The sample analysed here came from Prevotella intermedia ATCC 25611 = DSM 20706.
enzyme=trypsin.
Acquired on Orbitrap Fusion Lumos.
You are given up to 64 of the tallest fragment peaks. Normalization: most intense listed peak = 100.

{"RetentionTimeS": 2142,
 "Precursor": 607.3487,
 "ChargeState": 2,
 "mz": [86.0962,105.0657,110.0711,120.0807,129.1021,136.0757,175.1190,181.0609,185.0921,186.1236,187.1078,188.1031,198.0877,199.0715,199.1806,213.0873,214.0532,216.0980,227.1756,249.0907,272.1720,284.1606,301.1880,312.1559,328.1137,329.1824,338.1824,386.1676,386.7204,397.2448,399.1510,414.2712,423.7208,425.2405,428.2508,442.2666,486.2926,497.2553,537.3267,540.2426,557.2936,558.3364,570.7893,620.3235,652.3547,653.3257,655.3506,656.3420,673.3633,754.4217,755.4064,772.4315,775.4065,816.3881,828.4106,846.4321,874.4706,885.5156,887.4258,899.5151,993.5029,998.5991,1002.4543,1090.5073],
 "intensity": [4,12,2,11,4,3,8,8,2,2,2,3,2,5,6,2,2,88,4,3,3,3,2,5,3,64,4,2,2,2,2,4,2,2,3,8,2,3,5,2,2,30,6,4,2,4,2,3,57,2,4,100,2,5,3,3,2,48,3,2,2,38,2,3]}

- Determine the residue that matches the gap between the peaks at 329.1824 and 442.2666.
  The match is leucine or isoleucine (L/I): gap 113.0842, residue mass 113.0841.

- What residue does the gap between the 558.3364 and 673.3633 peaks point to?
  Difference 115.0269, in line with asparagine (N) with deamidation (residue mass 115.0269).

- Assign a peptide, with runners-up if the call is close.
  SQLIVN[Deamidated]GNVIR (prob. 0.99)

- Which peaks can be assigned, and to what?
  772.4315	y7
216.0980	b2
329.1824	b3
673.3633	y6
885.5156	y8
998.5991	y9
558.3364	y5
442.2666	b4
175.1190	y1
199.1806	int. LI-CO
312.1559	b3-NH3
199.0715	b2-NH3
86.0962	immonium L/I
227.1756	int. LI
755.4064	y7-NH3
414.2712	a4
656.3420	y6-NH3
188.1031	a2
301.1880	a3
386.7204	y7++
198.0877	b2-H2O
425.2405	b4-NH3
386.1676	int. VN[Deamidated]GN